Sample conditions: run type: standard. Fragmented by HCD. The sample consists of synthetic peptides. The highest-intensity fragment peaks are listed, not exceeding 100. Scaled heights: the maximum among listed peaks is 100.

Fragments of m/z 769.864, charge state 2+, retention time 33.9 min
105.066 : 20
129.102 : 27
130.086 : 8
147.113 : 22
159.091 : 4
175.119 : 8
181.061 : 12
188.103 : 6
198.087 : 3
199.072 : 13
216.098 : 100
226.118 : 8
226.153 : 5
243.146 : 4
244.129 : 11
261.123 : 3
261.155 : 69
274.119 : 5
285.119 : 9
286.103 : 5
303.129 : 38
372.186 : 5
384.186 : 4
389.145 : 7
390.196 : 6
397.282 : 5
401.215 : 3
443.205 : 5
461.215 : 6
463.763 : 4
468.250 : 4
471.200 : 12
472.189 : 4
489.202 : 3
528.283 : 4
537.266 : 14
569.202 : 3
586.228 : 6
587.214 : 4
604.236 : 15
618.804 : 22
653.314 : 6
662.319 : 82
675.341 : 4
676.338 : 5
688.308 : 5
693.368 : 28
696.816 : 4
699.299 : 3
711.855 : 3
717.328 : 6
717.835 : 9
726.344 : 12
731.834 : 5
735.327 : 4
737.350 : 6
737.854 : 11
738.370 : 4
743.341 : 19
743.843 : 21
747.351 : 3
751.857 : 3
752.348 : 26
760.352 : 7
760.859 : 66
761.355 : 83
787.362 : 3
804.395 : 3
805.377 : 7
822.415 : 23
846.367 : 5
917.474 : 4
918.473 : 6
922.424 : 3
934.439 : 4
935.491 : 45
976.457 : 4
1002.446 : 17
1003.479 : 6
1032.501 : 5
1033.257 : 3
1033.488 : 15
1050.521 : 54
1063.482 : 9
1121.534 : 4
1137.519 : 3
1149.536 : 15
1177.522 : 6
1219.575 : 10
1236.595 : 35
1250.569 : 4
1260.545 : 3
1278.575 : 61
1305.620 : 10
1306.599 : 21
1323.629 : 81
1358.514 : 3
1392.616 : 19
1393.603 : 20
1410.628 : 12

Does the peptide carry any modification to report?
No modification to report.

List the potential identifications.
1. SQSWDLERFENK 99%

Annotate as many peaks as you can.
129.102: y1-H2O
130.086: y1-NH3
147.113: y1
159.091: imm. W
188.103: a2
198.087: b2-H2O
199.072: b2-NH3
216.098: b2
243.146: y2-H2O
244.129: y2-NH3
261.155: y2
274.119: internal-SW
285.119: b3-H2O
286.103: b3-NH3
303.129: b3
372.186: y3-H2O
389.145: internal-SWD
390.196: y3
468.250: y7(2+)
471.200: b4-H2O
537.266: y4
586.228: b5-H2O
587.214: b5-NH3
604.236: b5
618.804: y9(2+)
653.314: y10-H2O(2+)
662.319: y10(2+)
676.338: y5-NH3
693.368: y5
696.816: b11(2+)
717.328: b6
717.835: y11-NH3(2+)
726.344: y11(2+)
760.859: p-H2O(2+)
761.355: p-NH3(2+)
804.395: y6-H2O
805.377: y6-NH3
822.415: y6
846.367: b7
917.474: y7-H2O
918.473: y7-NH3
935.491: y7
1032.501: y8-H2O
1033.488: y8-NH3
1050.521: y8
1121.534: a9
1149.536: b9
1219.575: y9-NH3
1236.595: y9
1278.575: b10
1305.620: y10-H2O
1306.599: y10-NH3
1323.629: y10
1392.616: b11

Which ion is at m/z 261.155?
The peak at m/z 261.155 is the ion y2, which here means the last 2 residues (NK), charge 1+.

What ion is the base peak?
The identity of the m/z 216.098 peak is b2: the first 2 residues (SQ), charge 1+.